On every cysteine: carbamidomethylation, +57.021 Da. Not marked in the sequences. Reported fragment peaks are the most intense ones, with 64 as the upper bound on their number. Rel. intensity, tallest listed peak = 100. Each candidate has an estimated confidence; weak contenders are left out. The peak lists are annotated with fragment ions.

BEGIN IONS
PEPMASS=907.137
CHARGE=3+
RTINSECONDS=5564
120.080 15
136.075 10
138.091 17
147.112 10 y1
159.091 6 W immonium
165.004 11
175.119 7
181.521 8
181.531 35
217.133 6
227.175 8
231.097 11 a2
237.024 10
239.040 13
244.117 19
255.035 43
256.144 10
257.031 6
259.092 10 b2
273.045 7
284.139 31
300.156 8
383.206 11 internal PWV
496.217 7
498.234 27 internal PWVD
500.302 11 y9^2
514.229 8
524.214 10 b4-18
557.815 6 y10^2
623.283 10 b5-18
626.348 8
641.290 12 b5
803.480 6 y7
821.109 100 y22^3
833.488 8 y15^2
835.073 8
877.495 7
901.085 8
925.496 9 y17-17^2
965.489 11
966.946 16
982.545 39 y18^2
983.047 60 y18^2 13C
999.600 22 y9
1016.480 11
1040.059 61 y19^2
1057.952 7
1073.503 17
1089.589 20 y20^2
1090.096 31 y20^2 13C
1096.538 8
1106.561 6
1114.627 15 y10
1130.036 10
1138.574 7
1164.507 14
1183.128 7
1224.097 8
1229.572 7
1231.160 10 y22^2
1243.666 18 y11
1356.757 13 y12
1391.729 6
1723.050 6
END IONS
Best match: EEPWVDPNSPVLLEDPVLCALAKK (prob. 90%)
Calculated mass: 2718.3939 Da; Explained intensity: 54%; Cleavages seen: 11 of 23; Neutral mass: 2718.389 Da; Order not fixed by the main ion series: P3-W4, P7-S9, P10-L12, P16-V17, L18-K23

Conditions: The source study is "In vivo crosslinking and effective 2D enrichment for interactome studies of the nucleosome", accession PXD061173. The sample is from Homo sapiens. Sample conditions: strain: K562; material: whole cells; treatment: in vivo crosslinking with DSBSO; dose: 2 mM DSBSO; extract: DBCO bead affinity enrichment of crosslinked peptides, size exclusion fractionation; fraction: SEC fraction 10. Proteins were subjected to digestion with trypsin. Fragmentation was carried out by HCD, with Orbitrap Eclipse as the instrument.